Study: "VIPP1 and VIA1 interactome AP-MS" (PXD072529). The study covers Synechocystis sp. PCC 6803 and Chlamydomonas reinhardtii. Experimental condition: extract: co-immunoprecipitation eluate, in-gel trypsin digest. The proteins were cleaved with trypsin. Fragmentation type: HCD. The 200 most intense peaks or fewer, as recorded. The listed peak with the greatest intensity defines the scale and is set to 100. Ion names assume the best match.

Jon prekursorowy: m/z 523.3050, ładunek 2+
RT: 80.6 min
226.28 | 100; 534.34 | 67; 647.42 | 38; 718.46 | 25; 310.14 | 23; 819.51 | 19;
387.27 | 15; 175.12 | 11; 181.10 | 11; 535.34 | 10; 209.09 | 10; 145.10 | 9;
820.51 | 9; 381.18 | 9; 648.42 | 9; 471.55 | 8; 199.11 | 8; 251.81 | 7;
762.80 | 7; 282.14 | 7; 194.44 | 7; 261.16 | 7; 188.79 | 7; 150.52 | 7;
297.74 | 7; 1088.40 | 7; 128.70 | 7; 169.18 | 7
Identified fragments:
| m/z | ion |
|---|---|
| 175.12 | y1 |
| 199.11 | a2 |
| 209.09 | b2-H2O |
| 261.16 | int LF |
| 310.14 | b3-H2O |
| 381.18 | b4-H2O |
| 387.27 | y3 |
| 534.34 | y4 |
| 535.34 | y4 iso1 |
| 647.42 | y5 |
| 648.42 | y5 iso1 |
| 718.46 | y6 |
| 819.51 | y7 |
| 820.51 | y7 iso1 |
Best hit: EPTALFLVR - near certain, 99%
Calculated mass: 1044.5968 Da | Precursor mass error: -1.3 ppm | Share of listed intensity explained: 57% | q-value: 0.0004 | From protein: 26S proteasome non-ATPase regulatory subunit 2 homolog (CHLRE_16g676197v5, A0A2K3CVU3) | Position in protein: 742-750 | Protein's organism: Chlamydomonas reinhardtii | Residues whose order the peaks leave open: E1-P2, L7-V8